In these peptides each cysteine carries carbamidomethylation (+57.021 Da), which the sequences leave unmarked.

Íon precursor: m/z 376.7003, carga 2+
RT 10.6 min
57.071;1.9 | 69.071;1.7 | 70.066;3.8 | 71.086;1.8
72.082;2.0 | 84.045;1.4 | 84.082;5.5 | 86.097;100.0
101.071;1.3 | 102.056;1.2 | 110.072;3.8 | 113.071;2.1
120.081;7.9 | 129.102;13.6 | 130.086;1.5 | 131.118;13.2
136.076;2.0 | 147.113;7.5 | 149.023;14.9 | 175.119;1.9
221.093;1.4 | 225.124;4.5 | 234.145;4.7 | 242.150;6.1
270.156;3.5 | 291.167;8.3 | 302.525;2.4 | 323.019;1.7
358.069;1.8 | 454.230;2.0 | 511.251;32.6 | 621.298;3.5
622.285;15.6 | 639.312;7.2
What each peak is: y1 (147.113), y2 (234.145), y3 (291.167), y4 (454.230), y5 (511.251), y6 (639.312), b2 (242.150), y1-H2O (129.102), y1-NH3 (130.086), y6-H2O (621.298), y6-NH3 (622.285), b2-NH3 (225.124), internal GY (221.093), immonium Q-NH3 (84.045), immonium K-NH3 (84.082), immonium L/I (86.097), immonium Q (101.071), immonium Y (136.076)
Peptide matches:
1. IQGYGSK 0.99
Theoretical neutral mass: 751.3865 Da; Mass error: -0.5 ppm; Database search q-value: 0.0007; Order taken from the database: none

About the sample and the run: The digestion used trypsin. Acquisition was done on Q Exactive HF.